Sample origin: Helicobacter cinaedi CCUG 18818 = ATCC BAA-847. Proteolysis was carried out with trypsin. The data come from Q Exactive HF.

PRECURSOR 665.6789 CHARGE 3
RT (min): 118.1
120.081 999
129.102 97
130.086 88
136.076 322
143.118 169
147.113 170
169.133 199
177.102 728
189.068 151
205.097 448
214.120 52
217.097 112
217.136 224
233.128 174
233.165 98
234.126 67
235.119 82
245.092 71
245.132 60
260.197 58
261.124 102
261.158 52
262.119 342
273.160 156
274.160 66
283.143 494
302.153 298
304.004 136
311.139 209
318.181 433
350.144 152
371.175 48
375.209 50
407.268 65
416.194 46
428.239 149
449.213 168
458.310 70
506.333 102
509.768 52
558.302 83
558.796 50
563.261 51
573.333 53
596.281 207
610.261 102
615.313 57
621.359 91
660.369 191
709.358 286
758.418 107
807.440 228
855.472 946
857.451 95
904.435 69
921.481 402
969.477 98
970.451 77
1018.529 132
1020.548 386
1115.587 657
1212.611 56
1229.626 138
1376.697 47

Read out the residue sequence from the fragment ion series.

Since the precursor at m/z 665.6789 has charge 3+, its neutral mass is 1994.015 Da.

With water plus a proton (19.018) as the starting point, the y ladder from the C-terminus reads:
y1 147.113: +128.095 = K
y2 260.197: +113.084 = L/I
y3 407.268: +147.071 = F
y4 506.333: +99.065 = V
y5 621.359: +115.026 = D
y6 758.418: +137.059 = H
y7 855.472: +97.054 = P
y8 1018.529: +163.057 = Y
y9 1115.587: +97.058 = P
y10 1229.626: +114.039 = N
y11 1376.697: +147.071 = F
The whole peptide (MH+) lies 618.33 above the last y ion, matching a gap, not read here

Reading from the N-terminal end, the b series starts at a proton (1.007):
b2 205.097: +204.090 = possibly F + G
b3 318.181: +113.084 = L/I

From b 318.181, y 1376.697 and the neutral mass: 301.15 = a gap, not read here

What the steps support is <gap 204.090>L<gap 301.15>FNPYPHDVFLK; they leave the rest open. Mass does not tell L from I, so L stands for either.

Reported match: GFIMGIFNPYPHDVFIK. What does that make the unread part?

The gap of 204.090 is GF, calculated 204.090.
The gap of 301.15 is MGI, calculated 301.146.
Its calculated mass is 1994.012 Da, and the precursor gives 1994.015.

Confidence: 0.99
Fragment ions:
- 147.11: y1
- 260.20: y2
- 407.27: y3
- 506.33: y4
- 621.36: y5
- 758.42: y6
- 855.47: y7
- 428.24: y7(2+)
- 1018.53: y8
- 509.77: y8(2+)
- 1115.59: y9
- 558.30: y9(2+)
- 1229.63: y10
- 615.31: y10(2+)
- 1376.70: y11
- 205.10: b2
- 318.18: b3
- 129.10: y1-18
- 130.09: y1-17
- 1212.61: y10-17
- 177.10: a2
- 189.07: internal MG
- 217.14: internal IM-28
- 233.13: internal PY-28
- 233.17: internal FI-28
- 234.13: internal FN-28
- 235.12: internal PH
- 245.13: internal IM
- 261.12: internal PY
- 261.16: internal FI
- 262.12: internal FN
- 302.15: internal IMG
- 350.14: internal PHD
- 449.21: internal PHDV
- 596.28: internal PHDVF
- 610.26: internal PYPHD
- 120.08: immonium F
- 136.08: immonium Y